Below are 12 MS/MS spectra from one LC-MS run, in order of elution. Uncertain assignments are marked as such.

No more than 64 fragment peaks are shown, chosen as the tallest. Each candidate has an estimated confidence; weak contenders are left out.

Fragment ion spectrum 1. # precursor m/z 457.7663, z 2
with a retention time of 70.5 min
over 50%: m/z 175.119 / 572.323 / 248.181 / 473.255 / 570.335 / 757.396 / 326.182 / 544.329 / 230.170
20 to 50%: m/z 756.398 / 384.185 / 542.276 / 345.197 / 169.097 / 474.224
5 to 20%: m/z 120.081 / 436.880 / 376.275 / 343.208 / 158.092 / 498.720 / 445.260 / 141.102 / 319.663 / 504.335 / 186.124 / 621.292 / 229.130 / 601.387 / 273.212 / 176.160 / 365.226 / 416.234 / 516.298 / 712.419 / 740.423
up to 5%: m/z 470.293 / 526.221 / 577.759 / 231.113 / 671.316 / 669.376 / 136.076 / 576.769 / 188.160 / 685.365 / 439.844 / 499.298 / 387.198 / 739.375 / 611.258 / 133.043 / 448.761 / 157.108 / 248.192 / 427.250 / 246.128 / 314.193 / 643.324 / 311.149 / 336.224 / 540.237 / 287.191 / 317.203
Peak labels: y(1) 175.12, b(4) 572.32, b(3) 473.26, y(6) 570.34, y(3)-17 326.18, a(4) 544.33, cleaved tag 230.17, b(1) 345.20, int PA 169.10, y(3) 343.21, y(1)-17 158.09, a(3) 445.26, int PA-28 141.10, y(2)-17 229.13, b(2) 416.23, b(5) 669.38, y(5) 499.30, parent-18^2+ 448.76, y(1)-18 157.11, a(1) 317.20
Possible peptides:
* (+229.16)-DAGVPAR (0.98)
Elemental formula: C36[13C]4H68N11[15N]O12

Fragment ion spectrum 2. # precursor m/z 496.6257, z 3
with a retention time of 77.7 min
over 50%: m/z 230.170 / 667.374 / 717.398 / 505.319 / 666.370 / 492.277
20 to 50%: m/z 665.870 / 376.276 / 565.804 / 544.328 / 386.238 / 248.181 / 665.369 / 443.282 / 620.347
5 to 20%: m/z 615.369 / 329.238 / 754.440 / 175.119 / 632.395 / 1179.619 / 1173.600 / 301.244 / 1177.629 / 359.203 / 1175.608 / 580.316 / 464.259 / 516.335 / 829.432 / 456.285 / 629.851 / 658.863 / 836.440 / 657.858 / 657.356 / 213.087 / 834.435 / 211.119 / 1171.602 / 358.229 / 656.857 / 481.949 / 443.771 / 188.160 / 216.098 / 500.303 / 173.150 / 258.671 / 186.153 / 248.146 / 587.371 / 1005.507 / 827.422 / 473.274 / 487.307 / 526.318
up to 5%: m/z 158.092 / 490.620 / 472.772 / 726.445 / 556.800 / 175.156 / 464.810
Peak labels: cleaved tag 230.17, y(4) 717.40, y(2) 505.32, b(7)^2+ 492.28, y(1) 376.28, b(3) 544.33, b(5)^2+ 386.24, b(2) 443.28, y(3) 620.35, b(4) 615.37, b(1) 329.24, b(5)-17 754.44, a(1) 301.24, y(4)^2+ 359.20, y(8)^2+ 580.32, y(6)-17^2+ 464.26, a(3) 516.34, int PD 213.09, int NT 216.10, a(4) 587.37, y(2)-18 487.31, b(3)-18 526.32, parent-18^3+ 490.62, y(6)^2+ 472.77, b(8)^2+ 556.80
Possible peptides:
* (+229.16)-VNTARPDEK(+229.16) (0.99)
Elemental formula: C58[13C]8H112N16[15N]2O20

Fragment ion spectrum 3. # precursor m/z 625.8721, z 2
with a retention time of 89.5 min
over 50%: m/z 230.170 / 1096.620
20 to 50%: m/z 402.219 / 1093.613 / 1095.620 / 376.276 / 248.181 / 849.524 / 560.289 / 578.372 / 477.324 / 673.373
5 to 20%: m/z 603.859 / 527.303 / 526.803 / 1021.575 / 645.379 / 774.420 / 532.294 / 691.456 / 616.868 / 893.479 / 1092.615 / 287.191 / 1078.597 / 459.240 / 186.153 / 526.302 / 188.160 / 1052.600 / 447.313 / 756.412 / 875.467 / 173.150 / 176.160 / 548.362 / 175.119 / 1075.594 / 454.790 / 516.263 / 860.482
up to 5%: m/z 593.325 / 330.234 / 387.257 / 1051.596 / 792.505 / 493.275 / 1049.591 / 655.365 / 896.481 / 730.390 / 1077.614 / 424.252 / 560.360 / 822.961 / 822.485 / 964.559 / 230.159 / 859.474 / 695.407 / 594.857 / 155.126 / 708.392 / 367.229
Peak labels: cleaved tag 230.17, b(2) 402.22, y(1) 376.28, y(6) 849.52, b(4) 560.29, y(3) 578.37, y(2) 477.32, b(5) 673.37, a(5) 645.38, b(6) 774.42, a(4) 532.29, y(4) 691.46, parent-18^2+ 616.87, b(1) 287.19, b(3) 459.24, b(6)-18 756.41, b(7) 875.47, y(5) 792.51, b(5)-18 655.37, y(3)-18 560.36, y(7) 964.56
Possible peptides:
* (+229.16)-GDGTITTK(+229.16) (0.99)
Elemental formula: C48[13C]8H97N11[15N]2O18

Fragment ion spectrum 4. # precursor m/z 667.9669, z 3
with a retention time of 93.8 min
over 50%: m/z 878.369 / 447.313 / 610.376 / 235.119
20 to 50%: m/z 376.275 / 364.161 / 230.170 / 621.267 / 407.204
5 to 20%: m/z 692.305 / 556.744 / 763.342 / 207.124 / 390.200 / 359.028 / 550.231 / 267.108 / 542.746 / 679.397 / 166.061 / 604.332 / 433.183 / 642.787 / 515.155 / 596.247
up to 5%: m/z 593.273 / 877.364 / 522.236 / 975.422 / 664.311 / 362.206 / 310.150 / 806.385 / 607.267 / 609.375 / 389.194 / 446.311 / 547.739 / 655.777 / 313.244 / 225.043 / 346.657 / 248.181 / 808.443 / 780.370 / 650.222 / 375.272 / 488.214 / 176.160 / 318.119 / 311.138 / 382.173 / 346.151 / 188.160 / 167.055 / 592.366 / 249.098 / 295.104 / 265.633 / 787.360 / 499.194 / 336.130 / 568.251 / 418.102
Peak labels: b(6) 878.37, y(2) 447.31, y(3) 610.38, int PH 235.12, y(1) 376.28, int PHE 364.16, cleaved tag 230.17, b(3) 621.27, b(4) 692.31, b(8)^2+ 556.74, b(5) 763.34, int PH-28 207.12, b(1) 390.20, b(2) 550.23, int HE 267.11, int PHEC(+47.98) 515.16, a(3) 593.27, a(2) 522.24, b(7) 975.42, a(4) 664.31, a(1) 362.21, b(8)-18^2+ 547.74, int PHE-18 346.15, y(3)-18 592.37, int HE-18 249.10, int HEC(+47.98) 418.10
Possible peptides:
* (+229.16)-C(+57.02)C(+57.02)AAADPHEC(+47.98)YAK(+229.16) (0.85)
Elemental formula: C76[13C]8H130N20[15N]2O28S3

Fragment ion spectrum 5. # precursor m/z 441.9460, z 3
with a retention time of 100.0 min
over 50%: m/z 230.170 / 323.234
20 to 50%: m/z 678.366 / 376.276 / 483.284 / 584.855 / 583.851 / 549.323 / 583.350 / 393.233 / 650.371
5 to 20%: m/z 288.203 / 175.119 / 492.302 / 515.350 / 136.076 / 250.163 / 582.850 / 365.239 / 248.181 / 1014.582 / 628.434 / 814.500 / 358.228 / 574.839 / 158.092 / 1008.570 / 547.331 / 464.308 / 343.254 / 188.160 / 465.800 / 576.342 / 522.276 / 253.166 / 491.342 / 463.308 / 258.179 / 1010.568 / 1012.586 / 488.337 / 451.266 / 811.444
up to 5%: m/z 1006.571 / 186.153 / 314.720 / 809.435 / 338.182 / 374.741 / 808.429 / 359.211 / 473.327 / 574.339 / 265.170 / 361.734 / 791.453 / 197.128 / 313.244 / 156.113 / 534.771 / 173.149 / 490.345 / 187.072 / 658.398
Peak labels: cleaved tag 230.17, y(3)^2+ 323.23, b(4) 678.37, y(1) 376.28, b(3) 549.32, b(1) 393.23, a(4) 650.37, b(2) 492.30, y(2)-17 515.35, Imm-Y 136.08, a(1) 365.24, y(3)-17 628.43, y(5)-17 814.50, a(2) 464.31, y(6)^2+ 465.80, y(2)-17^2+ 258.18, y(3)-17^2+ 314.72, b(5) 791.45
Possible peptides:
* (+229.16)-YVGELRK(+229.16) with an M+1 precursor (0.99)
Elemental formula: C55[13C]8H105N13[15N]2O15

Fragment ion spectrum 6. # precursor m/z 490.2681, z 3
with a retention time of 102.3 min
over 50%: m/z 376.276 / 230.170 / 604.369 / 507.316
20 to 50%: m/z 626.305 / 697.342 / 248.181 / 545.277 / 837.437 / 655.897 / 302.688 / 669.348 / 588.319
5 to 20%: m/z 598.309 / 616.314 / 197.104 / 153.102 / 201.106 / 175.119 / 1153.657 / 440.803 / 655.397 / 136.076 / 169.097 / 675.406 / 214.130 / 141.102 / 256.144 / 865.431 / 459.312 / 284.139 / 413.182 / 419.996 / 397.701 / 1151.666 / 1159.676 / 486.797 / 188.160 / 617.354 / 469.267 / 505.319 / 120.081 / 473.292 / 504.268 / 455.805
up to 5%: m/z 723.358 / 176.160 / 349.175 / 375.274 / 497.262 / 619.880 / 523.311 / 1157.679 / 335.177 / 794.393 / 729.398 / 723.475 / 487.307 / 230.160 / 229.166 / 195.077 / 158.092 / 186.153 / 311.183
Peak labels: y(1) 376.28, cleaved tag 230.17, y(3) 604.37, y(2) 507.32, b(5) 626.31, b(6) 697.34, a(8) 837.44, y(3)^2+ 302.69, a(6) 669.35, a(5) 598.31, b(2)-17 197.10, int AP 169.10, y(4) 675.41, b(2) 214.13, int AP-28 141.10, int PW-28 256.14, b(8) 865.43, int PW 284.14, int PWE 413.18, b(7)^2+ 397.70, a(4) 469.27, b(6)^2+ 349.18, b(4) 497.26, b(7) 794.39, b(3) 311.18
Possible peptides:
* GRPWEAPAPMK(+229.16) (0.99)
Elemental formula: C64[13C]4H106N17[15N]O16S

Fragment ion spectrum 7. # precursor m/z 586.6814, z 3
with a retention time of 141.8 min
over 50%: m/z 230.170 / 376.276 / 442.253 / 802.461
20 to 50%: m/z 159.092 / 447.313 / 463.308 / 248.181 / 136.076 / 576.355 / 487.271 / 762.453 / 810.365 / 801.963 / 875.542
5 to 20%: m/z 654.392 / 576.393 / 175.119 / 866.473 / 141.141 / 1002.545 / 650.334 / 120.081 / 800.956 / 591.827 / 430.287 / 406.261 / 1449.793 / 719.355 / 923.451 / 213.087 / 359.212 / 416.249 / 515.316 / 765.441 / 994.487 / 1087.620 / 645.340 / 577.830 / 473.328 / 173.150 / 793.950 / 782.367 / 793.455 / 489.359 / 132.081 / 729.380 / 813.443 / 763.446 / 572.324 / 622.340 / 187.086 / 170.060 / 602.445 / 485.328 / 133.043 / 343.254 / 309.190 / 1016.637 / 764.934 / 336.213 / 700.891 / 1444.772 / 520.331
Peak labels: cleaved tag 230.17, y(1) 376.28, b(5)^2+ 442.25, Imm-W 159.09, y(2) 463.31, y(7)-17^2+ 487.27, y(5) 762.45, y(6) 875.54, b(3)-17 654.39, y(3) 576.39, b(5)-17 866.47, b(8)^2+ 591.83, b(1) 416.25, b(2) 515.32, y(8) 1087.62, b(3)^2+ 336.21
Possible peptides:
* (+229.16)-WVRPDLGELSK(+229.16) (0.99)
Elemental formula: C75[13C]8H134N18[15N]2O21

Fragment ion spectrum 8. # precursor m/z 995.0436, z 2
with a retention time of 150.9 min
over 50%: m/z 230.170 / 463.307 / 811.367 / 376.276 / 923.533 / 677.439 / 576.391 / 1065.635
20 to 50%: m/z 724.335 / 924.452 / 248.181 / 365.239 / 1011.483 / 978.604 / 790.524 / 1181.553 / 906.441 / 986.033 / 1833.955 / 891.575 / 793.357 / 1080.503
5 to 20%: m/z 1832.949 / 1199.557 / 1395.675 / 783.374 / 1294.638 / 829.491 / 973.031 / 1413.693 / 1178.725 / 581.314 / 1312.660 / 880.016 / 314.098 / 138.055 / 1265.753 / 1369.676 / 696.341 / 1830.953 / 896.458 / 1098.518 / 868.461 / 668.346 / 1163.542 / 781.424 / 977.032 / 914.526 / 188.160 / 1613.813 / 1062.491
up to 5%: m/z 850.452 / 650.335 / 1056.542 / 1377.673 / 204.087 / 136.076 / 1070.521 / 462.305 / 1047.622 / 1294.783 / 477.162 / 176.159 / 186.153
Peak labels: cleaved tag 230.17, y(2) 463.31, b(5) 811.37, y(1) 376.28, y(4) 677.44, y(3) 576.39, y(8) 1065.64, b(4) 724.34, b(6) 924.45, b(7) 1011.48, y(7) 978.60, y(5) 790.52, b(9)-18 1181.55, b(6)-18 906.44, parent-18^2+ 986.03, y(6) 891.58, b(5)-18 793.36, b(8)-18 1080.50, b(9) 1199.56, b(11)-18 1395.68, a(5) 783.37, b(10)-18 1294.64, b(11) 1413.69, y(9) 1178.73, y(10) 1265.75, a(4) 696.34, a(6) 896.46, b(8) 1098.52, b(13) 1613.81, Imm-Y 136.08, a(8) 1070.52, y(8)-18 1047.62
Possible peptides:
* (+229.16)-DST(+27.99)YSLSSTLTLSK(+229.16) (0.45)
* (+229.16)-DS(+27.99)TYSLSSTLTLSK(+229.16) (0.40)

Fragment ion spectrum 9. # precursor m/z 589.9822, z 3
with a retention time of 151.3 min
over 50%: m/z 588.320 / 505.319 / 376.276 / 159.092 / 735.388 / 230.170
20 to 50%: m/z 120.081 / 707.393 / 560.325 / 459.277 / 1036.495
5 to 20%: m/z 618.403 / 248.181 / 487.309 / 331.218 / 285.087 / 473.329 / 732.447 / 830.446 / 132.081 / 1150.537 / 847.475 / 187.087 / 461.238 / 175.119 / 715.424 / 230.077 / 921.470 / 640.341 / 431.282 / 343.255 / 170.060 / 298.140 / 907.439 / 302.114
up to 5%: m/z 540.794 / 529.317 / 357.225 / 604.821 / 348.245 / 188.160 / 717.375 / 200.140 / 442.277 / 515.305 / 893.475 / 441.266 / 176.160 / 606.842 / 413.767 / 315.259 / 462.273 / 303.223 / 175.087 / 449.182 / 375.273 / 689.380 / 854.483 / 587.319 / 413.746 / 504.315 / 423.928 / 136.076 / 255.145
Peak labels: b(3) 588.32, y(2) 505.32, y(1) 376.28, Imm-W 159.09, b(4) 735.39, cleaved tag 230.17, Imm-F 120.08, a(4) 707.39, a(3) 560.33, b(2) 459.28, b(6) 1036.50, y(3) 618.40, y(2)-18 487.31, b(1) 331.22, y(4) 732.45, y(5)-17 830.45, b(7) 1150.54, y(5) 847.48, y(4)-17 715.42, int DN 230.08, b(5) 921.47, a(2) 431.28, int WD 302.11, b(4)-18 717.38, a(5) 893.48, b(2)-18 441.27, a(1) 303.22, int FWD 449.18
Possible peptides:
* (+229.16)-TQEFWDNLEK(+229.16) (0.99)
Elemental formula: C75[13C]8H124N16[15N]2O24

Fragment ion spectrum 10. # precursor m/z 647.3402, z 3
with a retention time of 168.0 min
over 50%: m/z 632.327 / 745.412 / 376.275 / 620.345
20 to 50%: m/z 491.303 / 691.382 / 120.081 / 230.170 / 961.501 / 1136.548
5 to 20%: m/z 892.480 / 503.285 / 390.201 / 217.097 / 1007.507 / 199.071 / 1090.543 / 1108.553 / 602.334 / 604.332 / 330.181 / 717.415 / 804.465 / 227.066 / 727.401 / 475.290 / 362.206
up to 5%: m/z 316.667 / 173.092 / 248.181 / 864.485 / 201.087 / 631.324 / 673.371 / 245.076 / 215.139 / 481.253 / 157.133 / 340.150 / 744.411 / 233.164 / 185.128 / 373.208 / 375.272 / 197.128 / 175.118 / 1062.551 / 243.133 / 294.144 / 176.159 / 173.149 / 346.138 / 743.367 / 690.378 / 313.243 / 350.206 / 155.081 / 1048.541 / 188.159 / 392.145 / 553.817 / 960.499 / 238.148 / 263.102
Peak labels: b(3) 632.33, b(4) 745.41, y(1) 376.28, y(3) 620.35, y(2) 491.30, y(4) 691.38, Imm-F 120.08, cleaved tag 230.17, b(7) 1136.55, b(5) 892.48, b(2) 503.29, b(1) 390.20, b(6) 1007.51, a(7) 1108.55, y(3)-18 602.33, a(3) 604.33, a(4) 717.42, y(5) 804.47, int S(+27.99)E-18 227.07, b(4)-18 727.40, a(2) 475.29, a(1) 362.21, int AE-28 173.09, a(5) 864.49, int AE 201.09, y(4)-18 673.37, int S(+27.99)E 245.08, int LE-28 215.14, int LA-28 157.13, int LA 185.13, int LE 243.13, y(7) 1048.54, int FS(+27.99)E 392.15, int FS(+27.99) 263.10
Possible peptides:
* (+229.16)-C(+57.02)LELFS(+27.99)ELAEDK(+229.16) (0.90)
Elemental formula: C80[13C]8H140N16[15N]2O28S

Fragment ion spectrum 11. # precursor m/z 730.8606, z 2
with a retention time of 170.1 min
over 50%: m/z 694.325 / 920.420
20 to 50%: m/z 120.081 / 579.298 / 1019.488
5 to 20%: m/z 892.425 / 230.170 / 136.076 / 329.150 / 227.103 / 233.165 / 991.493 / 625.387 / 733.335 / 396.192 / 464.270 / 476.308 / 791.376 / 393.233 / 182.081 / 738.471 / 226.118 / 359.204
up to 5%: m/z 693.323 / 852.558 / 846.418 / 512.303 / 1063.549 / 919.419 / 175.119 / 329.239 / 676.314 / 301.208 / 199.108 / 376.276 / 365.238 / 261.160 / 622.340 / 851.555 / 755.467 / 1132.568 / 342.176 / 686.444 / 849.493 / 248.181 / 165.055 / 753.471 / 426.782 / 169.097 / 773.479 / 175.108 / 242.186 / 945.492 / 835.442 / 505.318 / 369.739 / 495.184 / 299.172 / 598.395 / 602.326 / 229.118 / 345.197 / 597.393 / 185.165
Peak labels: b(4) 694.33, b(6) 920.42, Imm-F 120.08, b(3) 579.30, b(7) 1019.49, a(6) 892.43, cleaved tag 230.17, Imm-Y 136.08, y(2) 329.15, int PE 227.10, int LF-28 233.17, a(7) 991.49, b(2) 464.27, b(5) 791.38, b(1) 393.23, y(1) 182.08, b(4)-18 676.31, int PE-28 199.11, a(1) 365.24, int LF 261.16, b(8) 1132.57, int EV 229.12
Possible peptides:
* (+229.16)-YADDPEVLFY (0.99)
Elemental formula: C67[13C]4H98N11[15N]O21

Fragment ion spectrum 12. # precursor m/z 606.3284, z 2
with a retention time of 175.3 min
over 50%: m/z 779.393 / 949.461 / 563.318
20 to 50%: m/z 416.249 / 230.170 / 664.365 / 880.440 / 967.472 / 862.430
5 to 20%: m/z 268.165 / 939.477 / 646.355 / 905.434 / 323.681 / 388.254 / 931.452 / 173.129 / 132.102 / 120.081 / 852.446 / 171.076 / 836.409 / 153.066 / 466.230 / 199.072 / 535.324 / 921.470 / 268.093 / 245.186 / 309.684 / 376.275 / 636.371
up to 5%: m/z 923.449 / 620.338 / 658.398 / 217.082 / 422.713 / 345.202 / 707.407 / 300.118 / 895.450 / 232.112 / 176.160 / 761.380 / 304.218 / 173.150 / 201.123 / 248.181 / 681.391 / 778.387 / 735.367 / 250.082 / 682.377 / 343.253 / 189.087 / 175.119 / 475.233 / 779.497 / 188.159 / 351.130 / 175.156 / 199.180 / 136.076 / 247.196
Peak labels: b(4) 779.39, b(6)-18 949.46, b(2) 563.32, b(1) 416.25, cleaved tag 230.17, b(3) 664.37, b(5) 880.44, b(6) 967.47, b(5)-18 862.43, a(6) 939.48, b(3)-18 646.36, a(1) 388.25, int SI-28 173.13, y(1) 132.10, Imm-F 120.08, a(5) 852.45, int TS-18 171.08, int TD-18 199.07, a(2) 535.32, y(2) 245.19, a(3) 636.37, int TD 217.08, b(4)-18 761.38, int SI 201.12, int TS 189.09
Possible peptides:
* (+229.16)-WFTDTSII (0.99)
Elemental formula: C55[13C]4H87N10[15N]O16

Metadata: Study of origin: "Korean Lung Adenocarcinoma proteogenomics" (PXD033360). The sample material stems from Homo sapiens. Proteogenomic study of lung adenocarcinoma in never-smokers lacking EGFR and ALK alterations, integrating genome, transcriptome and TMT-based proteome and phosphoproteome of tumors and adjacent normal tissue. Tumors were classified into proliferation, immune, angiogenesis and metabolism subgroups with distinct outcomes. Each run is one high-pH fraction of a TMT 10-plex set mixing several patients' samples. Experimental condition: material: lung tissue; clinical group: never-smoker lung adenocarcinoma without EGFR or ALK alteration; extract: tryptic peptides, high-pH reversed-phase fraction, global proteome; fraction: 10. Digest: trypsin. How were the spectra acquired? On Q Exactive, using HCD.